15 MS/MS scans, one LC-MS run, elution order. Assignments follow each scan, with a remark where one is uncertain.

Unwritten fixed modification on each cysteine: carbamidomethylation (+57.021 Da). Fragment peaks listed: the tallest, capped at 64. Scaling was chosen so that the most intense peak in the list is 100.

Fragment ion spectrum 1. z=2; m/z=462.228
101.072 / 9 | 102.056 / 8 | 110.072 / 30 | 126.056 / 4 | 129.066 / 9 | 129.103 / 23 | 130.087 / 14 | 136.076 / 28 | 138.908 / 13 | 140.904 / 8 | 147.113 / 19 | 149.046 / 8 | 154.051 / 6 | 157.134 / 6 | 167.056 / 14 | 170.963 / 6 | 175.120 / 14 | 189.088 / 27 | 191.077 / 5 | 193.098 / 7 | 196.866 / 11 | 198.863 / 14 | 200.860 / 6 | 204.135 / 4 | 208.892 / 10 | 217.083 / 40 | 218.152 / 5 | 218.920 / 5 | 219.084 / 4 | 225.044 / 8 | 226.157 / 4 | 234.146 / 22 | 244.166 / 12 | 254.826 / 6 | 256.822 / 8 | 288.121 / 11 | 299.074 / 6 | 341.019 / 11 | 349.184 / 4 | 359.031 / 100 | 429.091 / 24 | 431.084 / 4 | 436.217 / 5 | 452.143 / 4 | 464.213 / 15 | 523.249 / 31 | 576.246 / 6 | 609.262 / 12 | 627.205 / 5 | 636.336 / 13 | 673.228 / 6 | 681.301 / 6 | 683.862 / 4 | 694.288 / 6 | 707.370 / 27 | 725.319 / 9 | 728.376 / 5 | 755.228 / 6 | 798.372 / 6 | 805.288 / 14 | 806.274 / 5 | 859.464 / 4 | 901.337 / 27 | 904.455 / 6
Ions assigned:
mz,ion
217.083,b2
523.249,y5
189.088,a2
707.370,y7
175.120,y1
636.336,y6
288.121,b3
102.056,immonium E
436.217,y4
349.184,y3
Rank 1: SEALSSSSR (secure, 99%)

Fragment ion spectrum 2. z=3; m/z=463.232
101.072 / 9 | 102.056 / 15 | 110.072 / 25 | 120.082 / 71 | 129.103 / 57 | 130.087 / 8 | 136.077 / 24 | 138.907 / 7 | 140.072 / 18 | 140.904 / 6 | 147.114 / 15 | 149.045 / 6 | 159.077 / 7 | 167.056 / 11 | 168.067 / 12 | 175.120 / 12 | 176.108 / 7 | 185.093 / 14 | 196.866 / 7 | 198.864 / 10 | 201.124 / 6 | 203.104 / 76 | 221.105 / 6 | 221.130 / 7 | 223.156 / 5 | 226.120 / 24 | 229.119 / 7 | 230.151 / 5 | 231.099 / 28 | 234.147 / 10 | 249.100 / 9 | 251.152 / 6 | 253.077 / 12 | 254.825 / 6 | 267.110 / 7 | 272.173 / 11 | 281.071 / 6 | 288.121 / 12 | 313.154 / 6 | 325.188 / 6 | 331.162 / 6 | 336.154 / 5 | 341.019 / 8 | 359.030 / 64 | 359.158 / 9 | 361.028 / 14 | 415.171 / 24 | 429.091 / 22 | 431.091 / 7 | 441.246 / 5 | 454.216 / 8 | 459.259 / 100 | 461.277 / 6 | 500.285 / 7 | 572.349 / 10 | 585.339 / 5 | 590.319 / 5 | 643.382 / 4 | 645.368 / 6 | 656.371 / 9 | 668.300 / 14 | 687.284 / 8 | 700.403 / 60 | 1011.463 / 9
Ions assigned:
mz,ion
120.082,immonium F
129.103,y1-H2O
136.077,immonium Y
102.056,immonium E
147.114,y1
1011.463,y8
130.087,y1-NH3
221.130,a2
461.277,y4
590.319,y5
Rank 1: FTKEEYEDAKK (probable, 90%)

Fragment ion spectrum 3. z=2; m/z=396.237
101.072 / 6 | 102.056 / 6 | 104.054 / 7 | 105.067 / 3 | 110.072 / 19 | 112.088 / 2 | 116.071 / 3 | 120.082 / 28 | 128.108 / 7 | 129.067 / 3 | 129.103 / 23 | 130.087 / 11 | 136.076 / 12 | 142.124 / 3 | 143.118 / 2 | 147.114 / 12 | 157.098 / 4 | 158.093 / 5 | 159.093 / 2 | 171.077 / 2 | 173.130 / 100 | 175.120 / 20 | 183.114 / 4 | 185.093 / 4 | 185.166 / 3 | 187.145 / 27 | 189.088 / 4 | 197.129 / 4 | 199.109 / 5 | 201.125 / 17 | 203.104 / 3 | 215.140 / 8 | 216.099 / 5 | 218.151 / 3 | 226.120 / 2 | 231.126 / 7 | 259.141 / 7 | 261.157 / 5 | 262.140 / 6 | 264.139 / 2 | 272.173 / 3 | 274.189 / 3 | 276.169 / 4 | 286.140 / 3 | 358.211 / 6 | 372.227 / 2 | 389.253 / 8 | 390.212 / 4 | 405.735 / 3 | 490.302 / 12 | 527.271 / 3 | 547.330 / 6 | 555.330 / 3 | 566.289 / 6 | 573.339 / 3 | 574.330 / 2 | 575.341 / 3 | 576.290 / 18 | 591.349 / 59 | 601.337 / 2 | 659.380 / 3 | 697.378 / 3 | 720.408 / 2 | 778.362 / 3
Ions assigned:
mz,ion
173.130,a2
591.349,y5
187.145,internal-IT-CO
175.120,y1
201.125,b2
490.302,y4
389.253,y3
215.140,internal-IT
259.141,y2-NH3
158.093,y1-NH3
276.169,y2
183.114,b2-H2O
185.093,internal-TT-H2O
197.129,internal-IT-H2O
573.339,y5-H2O
203.104,internal-TT
372.227,y3-NH3
112.088,immonium R-NH3
Rank 1: SITTLTR (secure, 99%)

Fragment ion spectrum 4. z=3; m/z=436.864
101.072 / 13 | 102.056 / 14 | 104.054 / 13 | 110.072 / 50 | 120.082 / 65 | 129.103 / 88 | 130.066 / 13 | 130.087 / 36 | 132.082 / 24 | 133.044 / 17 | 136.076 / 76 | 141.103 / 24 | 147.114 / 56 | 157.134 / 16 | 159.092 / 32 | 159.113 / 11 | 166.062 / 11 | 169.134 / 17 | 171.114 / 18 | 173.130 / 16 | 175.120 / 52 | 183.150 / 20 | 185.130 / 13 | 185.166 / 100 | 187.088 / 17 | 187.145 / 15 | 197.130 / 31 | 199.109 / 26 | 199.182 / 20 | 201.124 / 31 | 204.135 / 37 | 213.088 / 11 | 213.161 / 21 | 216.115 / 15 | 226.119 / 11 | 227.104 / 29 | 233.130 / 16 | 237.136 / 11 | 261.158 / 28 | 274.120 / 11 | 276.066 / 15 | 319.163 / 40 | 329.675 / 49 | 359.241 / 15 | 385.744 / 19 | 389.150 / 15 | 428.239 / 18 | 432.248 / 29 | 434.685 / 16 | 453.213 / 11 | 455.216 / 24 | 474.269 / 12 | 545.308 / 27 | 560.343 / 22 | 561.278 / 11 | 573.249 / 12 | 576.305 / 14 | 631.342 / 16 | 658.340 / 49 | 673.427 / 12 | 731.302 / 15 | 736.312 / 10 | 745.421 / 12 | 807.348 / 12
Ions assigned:
mz,ion
129.103,y1-H2O
136.076,immonium Y
147.114,y1
110.072,immonium H
130.087,y1-NH3
133.044,a1
276.066,b2
389.150,b3
102.056,immonium E
573.249,y4
807.348,y6
736.312,y5
Rank 1: CDLLAYCHEK (secure, 99%)

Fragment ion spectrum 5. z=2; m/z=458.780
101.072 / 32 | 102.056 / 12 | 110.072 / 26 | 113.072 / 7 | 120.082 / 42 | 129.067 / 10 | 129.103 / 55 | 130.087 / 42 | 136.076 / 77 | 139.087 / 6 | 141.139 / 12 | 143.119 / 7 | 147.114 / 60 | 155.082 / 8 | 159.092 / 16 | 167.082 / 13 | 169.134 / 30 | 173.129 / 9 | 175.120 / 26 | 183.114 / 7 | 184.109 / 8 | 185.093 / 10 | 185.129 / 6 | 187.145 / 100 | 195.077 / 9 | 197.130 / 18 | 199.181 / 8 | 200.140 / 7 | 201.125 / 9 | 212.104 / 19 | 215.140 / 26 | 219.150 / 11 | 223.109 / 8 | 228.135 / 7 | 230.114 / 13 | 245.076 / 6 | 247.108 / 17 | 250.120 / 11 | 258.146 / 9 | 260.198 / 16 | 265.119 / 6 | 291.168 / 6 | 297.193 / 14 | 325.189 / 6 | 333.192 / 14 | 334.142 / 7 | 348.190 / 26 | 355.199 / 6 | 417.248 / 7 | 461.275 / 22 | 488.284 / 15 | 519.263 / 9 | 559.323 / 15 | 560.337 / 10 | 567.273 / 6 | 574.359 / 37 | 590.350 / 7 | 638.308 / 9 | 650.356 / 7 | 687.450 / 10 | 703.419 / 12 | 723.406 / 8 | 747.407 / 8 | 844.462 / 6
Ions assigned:
mz,ion
147.114,y1
129.103,y1-H2O
130.087,y1-NH3
574.359,y6
101.072,a2
348.190,y4
461.275,y5
212.104,b3-H2O
230.114,b3
687.450,y7
129.067,b2
228.135,internal-LGG
291.168,y3
325.189,b4-H2O
Rank 1: GATILLGGSK (secure, 99%)

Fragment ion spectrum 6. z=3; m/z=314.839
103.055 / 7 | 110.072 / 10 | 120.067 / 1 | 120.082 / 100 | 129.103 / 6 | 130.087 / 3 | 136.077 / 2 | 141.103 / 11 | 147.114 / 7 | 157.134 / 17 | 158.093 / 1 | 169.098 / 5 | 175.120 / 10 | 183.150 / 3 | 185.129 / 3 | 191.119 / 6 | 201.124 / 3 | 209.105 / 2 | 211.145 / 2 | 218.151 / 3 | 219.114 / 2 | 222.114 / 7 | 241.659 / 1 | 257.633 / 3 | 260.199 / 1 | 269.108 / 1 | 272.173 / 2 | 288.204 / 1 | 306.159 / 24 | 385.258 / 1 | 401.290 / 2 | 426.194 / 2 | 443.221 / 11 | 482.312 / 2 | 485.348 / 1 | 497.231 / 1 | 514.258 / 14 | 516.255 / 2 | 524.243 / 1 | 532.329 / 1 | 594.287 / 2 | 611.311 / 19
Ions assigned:
mz,ion
120.082,immonium F
306.159,y2
611.311,y5
157.134,internal-AL-CO
514.258,y4
443.221,y3
141.103,internal-PA-CO
110.072,immonium H
175.120,y1
222.114,y3^2+
191.119,a2
169.098,internal-PA
257.633,y4^2+
185.129,internal-AL
183.150,internal-LP-CO
209.105,internal-AH
219.114,b2
426.194,y3-NH3
594.287,y5-NH3
211.145,internal-LP
269.108,internal-HM
158.093,y1-NH3
497.231,y4-NH3
Rank 1: FALPAHMR (secure, 99%)

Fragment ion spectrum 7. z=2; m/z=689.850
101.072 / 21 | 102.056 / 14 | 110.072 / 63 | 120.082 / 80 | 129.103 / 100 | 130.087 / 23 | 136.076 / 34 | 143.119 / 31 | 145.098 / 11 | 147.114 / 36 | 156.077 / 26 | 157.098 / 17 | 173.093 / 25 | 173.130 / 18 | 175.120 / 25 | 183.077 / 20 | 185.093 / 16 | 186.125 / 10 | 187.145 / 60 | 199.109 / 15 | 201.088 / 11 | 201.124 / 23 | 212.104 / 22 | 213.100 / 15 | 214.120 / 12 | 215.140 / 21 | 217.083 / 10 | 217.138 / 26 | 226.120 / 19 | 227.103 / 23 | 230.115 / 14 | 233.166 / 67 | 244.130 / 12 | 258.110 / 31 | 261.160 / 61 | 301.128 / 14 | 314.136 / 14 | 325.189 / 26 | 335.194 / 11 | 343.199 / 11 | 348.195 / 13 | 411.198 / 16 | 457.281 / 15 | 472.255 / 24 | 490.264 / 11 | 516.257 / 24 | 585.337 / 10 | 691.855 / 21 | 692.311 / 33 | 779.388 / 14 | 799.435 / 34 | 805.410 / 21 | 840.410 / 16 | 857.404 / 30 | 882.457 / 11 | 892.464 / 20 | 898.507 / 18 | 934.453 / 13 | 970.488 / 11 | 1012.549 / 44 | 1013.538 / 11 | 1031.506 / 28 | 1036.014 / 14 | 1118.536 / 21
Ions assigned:
mz,ion
129.103,y1-H2O
120.082,immonium F
233.166,a2
261.160,b2
147.114,y1
1031.506,y10
472.255,y5-H2O
516.257,y10^2+
130.087,y1-NH3
212.104,internal-SAA-H2O
805.410,y8
1118.536,b11
102.056,immonium E
314.136,internal-SPE
230.115,internal-SAA
348.195,b3
934.453,y9
244.130,y2-NH3
490.264,y5
Rank 1: FLSPELSDSAANK (secure, 99%)

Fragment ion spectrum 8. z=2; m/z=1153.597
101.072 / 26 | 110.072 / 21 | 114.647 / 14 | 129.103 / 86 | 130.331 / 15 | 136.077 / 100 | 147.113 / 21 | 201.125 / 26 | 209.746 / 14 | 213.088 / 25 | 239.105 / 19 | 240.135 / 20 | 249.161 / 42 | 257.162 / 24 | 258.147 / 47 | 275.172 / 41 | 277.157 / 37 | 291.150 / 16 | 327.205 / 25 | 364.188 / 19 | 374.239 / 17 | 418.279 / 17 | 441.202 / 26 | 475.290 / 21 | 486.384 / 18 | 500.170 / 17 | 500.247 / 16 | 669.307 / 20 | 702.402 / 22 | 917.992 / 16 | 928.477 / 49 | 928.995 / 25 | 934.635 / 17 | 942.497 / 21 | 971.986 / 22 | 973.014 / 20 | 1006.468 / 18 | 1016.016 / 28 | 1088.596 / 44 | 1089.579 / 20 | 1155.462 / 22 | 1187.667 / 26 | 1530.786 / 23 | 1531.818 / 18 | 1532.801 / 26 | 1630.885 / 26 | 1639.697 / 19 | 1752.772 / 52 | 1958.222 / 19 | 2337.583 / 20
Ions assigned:
mz,ion
136.077,immonium Y
129.103,y1-H2O
928.477,y16^2+
258.147,y2-NH3
1088.596,y9
249.161,a2
275.172,y2
277.157,b2
1187.667,y10
441.202,internal-PDLD
101.072,immonium Q
257.162,y2-H2O
1530.786,y13
942.497,y8-H2O
147.113,y1
475.290,y4
669.307,internal-PDLDDL
364.188,b3
374.239,y3
Rank 1: LYSSPDLDDLVKENELTVQK (secure, 99%)

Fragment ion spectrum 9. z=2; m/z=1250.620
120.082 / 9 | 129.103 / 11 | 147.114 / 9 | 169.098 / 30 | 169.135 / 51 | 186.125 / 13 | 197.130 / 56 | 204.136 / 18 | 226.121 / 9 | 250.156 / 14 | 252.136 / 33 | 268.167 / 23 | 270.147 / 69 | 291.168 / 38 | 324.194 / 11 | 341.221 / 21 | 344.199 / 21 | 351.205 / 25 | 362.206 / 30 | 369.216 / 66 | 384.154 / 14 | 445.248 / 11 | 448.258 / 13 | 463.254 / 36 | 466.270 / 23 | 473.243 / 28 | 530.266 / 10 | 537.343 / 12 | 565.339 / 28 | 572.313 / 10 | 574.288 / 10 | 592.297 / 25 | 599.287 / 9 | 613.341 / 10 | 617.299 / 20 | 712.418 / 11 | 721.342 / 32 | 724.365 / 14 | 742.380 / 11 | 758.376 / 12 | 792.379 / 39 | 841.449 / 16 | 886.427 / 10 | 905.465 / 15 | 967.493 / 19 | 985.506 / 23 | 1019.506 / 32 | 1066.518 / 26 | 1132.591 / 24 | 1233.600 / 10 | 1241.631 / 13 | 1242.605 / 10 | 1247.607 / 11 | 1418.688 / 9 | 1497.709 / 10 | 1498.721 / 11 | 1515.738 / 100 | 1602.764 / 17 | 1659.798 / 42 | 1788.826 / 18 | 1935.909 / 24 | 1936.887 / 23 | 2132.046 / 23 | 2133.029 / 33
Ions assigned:
mz,ion
1515.738,y15
270.147,internal-PAT
369.216,b4
197.130,b2
169.135,a2
1659.798,y17
792.379,y8
291.168,y3
463.254,y5
252.136,internal-PAT-H2O
1019.506,y10
721.342,y7
362.206,y4
169.098,internal-PA
473.243,internal-PVFE
565.339,b6
1066.518,y21^2+
351.205,b4-H2O
592.297,y6
1132.591,y11
1935.909,y19
2132.046,y21
466.270,b5
985.506,b10
268.167,b3
341.221,a4
344.199,y4-H2O
617.299,internal-PVFEGS
967.493,b10-H2O
204.136,y2
1788.826,y18
1602.764,y16
841.449,b8
905.465,y9
250.156,b3-H2O
384.154,internal-PGND
186.125,y2-H2O
448.258,b5-H2O
758.376,y15^2+
537.343,a6
129.103,y1-H2O
445.248,y5-H2O
1498.721,y15-NH3
574.288,y6-H2O
530.266,internal-PVFEG
613.341,internal-PATPVF
1418.688,y14
120.082,immonium F
147.114,y1
Rank 1: VPATPVFEGSPGNDINLAEETASGK (secure, 99%)

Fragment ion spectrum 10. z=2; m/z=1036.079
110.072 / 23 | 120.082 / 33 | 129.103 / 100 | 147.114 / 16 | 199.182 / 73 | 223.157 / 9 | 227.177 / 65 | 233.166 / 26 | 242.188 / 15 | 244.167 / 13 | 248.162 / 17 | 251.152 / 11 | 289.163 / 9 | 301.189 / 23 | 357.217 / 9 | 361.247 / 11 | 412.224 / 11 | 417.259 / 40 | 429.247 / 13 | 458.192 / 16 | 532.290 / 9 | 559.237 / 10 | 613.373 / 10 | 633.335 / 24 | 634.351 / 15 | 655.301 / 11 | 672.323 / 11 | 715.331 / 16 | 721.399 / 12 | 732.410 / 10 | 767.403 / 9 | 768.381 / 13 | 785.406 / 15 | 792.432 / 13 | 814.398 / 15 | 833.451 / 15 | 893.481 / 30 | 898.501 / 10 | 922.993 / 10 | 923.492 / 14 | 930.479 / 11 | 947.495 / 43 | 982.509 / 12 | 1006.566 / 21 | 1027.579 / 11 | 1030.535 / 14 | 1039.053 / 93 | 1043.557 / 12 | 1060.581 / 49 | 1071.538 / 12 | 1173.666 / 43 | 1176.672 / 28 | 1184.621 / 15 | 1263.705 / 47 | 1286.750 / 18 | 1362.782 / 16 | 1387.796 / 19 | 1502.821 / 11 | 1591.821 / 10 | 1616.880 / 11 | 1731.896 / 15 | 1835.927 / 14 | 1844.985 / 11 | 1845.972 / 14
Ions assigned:
mz,ion
129.103,y1-H2O
199.182,a2
227.177,b2
1060.581,y9
947.495,y8
1173.666,y10
417.259,y3
633.335,y5
1387.796,y12
1286.750,y11
458.192,internal-LDND
147.114,y1
833.451,y7
785.406,b7
1731.896,y15
923.492,y16^2+ isotope
768.381,b7-NH3
1043.557,y9-NH3
1502.821,y13
930.479,y8-NH3
1616.880,y14
1844.985,y16
922.993,y16^2+
898.501,b8
732.410,y6
767.403,b7-H2O
532.290,y4
Rank 1: IILDNDTLLLNTVTDNRK (secure, 99%)

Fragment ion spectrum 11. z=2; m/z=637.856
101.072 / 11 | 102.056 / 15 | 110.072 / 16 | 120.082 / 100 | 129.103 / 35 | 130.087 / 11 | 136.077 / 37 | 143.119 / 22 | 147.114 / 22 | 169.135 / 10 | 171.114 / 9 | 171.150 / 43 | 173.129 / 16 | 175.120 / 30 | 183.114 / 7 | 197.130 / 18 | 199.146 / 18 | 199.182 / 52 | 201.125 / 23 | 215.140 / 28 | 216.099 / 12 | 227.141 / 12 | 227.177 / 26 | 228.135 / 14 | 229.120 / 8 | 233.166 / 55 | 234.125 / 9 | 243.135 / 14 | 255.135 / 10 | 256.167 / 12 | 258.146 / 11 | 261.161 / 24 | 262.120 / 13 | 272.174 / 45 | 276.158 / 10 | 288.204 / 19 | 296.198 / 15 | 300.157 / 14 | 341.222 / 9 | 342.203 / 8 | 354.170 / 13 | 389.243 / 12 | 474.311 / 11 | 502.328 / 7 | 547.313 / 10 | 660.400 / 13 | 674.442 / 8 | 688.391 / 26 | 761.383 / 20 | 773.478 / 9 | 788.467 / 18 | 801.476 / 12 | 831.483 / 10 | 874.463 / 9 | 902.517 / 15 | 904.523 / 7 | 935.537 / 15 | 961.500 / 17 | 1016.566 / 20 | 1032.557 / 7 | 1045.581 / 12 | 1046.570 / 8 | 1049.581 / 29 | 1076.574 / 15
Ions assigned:
mz,ion
175.120,y1
201.125,b2
761.383,y7
961.500,y9
173.129,a2
102.056,immonium E
296.198,b3-H2O
874.463,y8
183.114,b2-H2O
Rank 1: LSISISEAEVAR (favoured, 80%); something else (outside chance, 20%)
Apparently also in the isolation window: LLNFNSISVIR, 2+, precursor 638.38. Ions: b2 227.177, y2 288.204, b3 341.222, y7 788.467, y8 935.537, y9 1049.581

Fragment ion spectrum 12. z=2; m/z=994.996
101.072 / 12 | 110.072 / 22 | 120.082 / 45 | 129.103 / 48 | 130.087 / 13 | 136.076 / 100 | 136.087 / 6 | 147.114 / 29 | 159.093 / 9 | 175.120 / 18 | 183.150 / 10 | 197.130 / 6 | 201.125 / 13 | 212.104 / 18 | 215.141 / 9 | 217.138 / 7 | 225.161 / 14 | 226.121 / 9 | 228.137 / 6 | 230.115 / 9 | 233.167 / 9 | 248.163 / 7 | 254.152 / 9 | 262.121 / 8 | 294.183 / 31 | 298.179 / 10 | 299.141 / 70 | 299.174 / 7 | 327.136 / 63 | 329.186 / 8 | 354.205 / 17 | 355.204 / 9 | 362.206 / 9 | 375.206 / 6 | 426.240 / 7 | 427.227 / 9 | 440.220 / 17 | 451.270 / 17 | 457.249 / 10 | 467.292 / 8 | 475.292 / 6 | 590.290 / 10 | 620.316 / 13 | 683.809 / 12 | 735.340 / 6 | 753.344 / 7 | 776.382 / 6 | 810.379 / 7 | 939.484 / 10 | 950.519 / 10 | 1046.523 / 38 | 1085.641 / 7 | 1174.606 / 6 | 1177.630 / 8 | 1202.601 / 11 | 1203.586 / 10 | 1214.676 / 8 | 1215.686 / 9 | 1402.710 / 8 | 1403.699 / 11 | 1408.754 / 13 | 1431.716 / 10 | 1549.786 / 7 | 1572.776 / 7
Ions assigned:
mz,ion
136.076,immonium Y
299.141,a2
327.136,b2
129.103,y1-H2O
120.082,immonium F
1046.523,y8
294.183,y2
147.114,y1
440.220,b3
130.087,y1-NH3
620.316,y4
590.290,internal-PLTDY
457.249,y3
215.141,internal-LT
1402.710,y11
262.121,internal-FN
1549.786,y12
197.130,internal-LT-H2O
375.206,internal-LFN
1174.606,y9
735.340,y5
Rank 1: YYLFNNKPLTDYYFK (secure, 99%)
Apparently also in the isolation window: ATGLTLTQGWNNANALNTK, 2+, precursor 994.52. Ions: b3 230.115, y2 248.163, y3 362.206, y4 475.292, y11 1202.601, y13 1431.716

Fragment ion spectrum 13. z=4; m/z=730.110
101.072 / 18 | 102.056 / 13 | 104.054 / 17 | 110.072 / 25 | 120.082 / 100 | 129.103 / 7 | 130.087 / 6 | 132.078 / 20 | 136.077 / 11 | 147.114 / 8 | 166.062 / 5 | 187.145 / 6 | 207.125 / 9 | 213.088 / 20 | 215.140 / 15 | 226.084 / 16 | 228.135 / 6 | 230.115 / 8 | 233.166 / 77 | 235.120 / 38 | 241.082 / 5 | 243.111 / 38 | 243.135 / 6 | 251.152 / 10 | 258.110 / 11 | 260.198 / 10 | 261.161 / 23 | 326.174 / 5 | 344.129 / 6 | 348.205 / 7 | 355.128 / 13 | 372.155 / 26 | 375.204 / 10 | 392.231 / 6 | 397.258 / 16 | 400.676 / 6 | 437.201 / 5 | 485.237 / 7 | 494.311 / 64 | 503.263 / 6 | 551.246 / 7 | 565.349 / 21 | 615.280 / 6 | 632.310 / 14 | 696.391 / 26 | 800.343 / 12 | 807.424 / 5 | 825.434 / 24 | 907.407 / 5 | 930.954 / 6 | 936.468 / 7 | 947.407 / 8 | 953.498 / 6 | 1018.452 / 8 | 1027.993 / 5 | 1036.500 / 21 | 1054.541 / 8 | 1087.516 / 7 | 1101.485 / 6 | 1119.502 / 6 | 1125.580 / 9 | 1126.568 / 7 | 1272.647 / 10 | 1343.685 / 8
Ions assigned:
mz,ion
120.082,immonium F
233.166,a2
494.311,y4
235.120,internal-PH
243.111,internal-NQ
696.391,y6
372.155,internal-NQE
110.072,immonium H
825.434,y7
261.161,b2
565.349,y5
1036.500,y18^2+
213.088,internal-PD
101.072,immonium Q
104.054,immonium M
397.258,y3
215.140,internal-LT
632.310,b5
102.056,immonium E
258.110,internal-QE
1272.647,y11
375.204,b3
260.198,y2
251.152,internal-HL
207.125,internal-PH-CO
1125.580,y10
230.115,internal-TQ
1054.541,y9
147.114,y1
1343.685,y12
936.468,y8-NH3
485.237,internal-INQE
348.205,internal-PHL
129.103,y1-H2O
953.498,y8
187.145,internal-LT-CO
344.129,internal-PDM
615.280,b5-NH3
243.135,internal-EL
503.263,b4
130.087,y1-NH3
228.135,internal-IN
437.201,internal-MAPH
807.424,y7-H2O
Rank 1: FINQELTPDMFTHAFATQEMAPHLK (secure, 99%)

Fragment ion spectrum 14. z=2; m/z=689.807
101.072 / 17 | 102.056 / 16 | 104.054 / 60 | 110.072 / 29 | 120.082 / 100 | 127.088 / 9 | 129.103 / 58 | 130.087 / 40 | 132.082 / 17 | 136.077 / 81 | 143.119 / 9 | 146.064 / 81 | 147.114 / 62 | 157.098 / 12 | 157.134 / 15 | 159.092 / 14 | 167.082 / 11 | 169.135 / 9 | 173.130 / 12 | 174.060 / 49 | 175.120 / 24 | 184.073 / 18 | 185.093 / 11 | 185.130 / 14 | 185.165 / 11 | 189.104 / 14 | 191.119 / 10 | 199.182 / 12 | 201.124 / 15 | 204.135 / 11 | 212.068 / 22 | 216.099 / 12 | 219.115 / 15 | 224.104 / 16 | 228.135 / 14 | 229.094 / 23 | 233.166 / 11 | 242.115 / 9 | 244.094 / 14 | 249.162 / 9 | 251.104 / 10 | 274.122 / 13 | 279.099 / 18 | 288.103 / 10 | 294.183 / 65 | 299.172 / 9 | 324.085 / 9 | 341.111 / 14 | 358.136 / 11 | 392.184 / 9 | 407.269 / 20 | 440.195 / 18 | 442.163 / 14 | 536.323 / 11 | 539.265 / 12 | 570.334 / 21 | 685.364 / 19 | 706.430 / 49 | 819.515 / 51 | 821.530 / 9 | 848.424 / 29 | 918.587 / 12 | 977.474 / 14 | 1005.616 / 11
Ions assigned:
mz,ion
120.082,immonium F
146.064,a1
136.077,immonium Y
294.183,y2
147.114,y1
104.054,immonium M
129.103,y1-H2O
174.060,b1
130.087,y1-NH3
848.424,y6
229.094,internal-NN
570.334,y4
407.269,y3
685.364,y5
279.099,internal-YD
102.056,immonium E
442.163,internal-YDY
977.474,y7
244.094,internal-NE
216.099,internal-NE-CO
358.136,internal-NNE
288.103,b2
251.104,internal-YD-CO
392.184,internal-DYL
Rank 1: [Acetyl]-MNNEYDYLFK (secure, 99%)

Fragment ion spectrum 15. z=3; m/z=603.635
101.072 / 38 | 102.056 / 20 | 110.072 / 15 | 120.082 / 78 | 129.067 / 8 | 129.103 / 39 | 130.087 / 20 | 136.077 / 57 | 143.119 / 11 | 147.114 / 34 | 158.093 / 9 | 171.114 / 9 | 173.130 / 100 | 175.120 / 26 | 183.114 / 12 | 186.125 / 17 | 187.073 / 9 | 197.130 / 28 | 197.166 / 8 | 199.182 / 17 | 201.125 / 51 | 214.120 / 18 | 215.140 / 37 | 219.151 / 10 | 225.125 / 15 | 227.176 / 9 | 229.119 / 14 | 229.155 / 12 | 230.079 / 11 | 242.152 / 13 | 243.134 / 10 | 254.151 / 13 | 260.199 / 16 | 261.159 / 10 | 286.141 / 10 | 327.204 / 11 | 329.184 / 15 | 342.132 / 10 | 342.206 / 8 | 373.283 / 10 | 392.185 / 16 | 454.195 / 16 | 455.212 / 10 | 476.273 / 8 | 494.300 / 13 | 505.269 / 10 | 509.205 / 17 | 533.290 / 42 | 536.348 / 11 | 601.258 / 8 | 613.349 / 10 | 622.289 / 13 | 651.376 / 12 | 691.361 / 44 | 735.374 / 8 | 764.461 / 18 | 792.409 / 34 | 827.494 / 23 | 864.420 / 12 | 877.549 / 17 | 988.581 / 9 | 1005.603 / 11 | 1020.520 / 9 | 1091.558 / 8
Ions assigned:
mz,ion
120.082,immonium F
691.361,y7
533.290,y5
215.140,a2
792.409,y8
175.120,y1
102.056,a1
454.195,b5-H2O
225.125,b2-H2O
230.079,internal-GDG
243.134,b2
286.141,internal-LGD
1020.520,y10
158.093,y1-NH3
476.273,y4
1091.558,y11
Rank 1: ELGDGFVADLTSAGMGLR (probable, 90%)

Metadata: Sample organism: Candida albicans. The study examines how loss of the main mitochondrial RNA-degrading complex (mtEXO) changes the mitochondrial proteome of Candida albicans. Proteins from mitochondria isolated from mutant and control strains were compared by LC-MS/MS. Sample details: material: isolated mitochondria; extract: FASP trypsin digest. enzyme=trypsin. Tandem mass spectra were obtained on LTQ Orbitrap Elite by means of HCD fragmentation.